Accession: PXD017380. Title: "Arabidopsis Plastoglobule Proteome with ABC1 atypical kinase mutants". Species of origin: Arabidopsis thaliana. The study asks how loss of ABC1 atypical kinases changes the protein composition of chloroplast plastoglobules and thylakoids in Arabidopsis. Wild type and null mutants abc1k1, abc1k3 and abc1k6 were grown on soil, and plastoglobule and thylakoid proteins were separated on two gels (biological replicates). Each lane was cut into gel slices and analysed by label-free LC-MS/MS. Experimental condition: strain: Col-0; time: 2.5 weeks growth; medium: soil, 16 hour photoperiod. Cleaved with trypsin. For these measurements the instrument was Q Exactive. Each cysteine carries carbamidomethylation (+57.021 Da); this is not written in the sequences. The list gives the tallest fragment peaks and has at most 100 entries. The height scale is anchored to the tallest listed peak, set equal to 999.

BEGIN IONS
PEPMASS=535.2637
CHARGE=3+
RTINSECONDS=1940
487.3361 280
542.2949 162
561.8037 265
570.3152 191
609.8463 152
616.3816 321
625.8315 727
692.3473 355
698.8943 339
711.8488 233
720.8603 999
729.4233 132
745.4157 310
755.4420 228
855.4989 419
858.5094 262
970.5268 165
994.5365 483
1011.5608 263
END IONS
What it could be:
1. YGDEQH[+15.9949]LEEALKR | 0.90
PTMs: oxidation on H6
Monoisotopic mass: 1602.7638 Da
Error: +3.4 ppm
Share of listed intensity explained: 75%
Bonds covered: 8 of 12
Measured neutral mass: 1602.769 Da
Stretches of unproven order: D3-E4, A10-R13
Labelled peaks: 487.3361 [y4] | 561.8037 [y9-NH3++] | 570.3152 [y9++] | 616.3816 [y5] | 625.8315 [y10-H2O++] | 692.3473 [y11++] | 711.8488 [y12-H2O++] | 720.8603 [y12++] | 745.4157 [y6] | 858.5094 [y7] | 994.5365 [y8-NH3] | 1011.5608 [y8]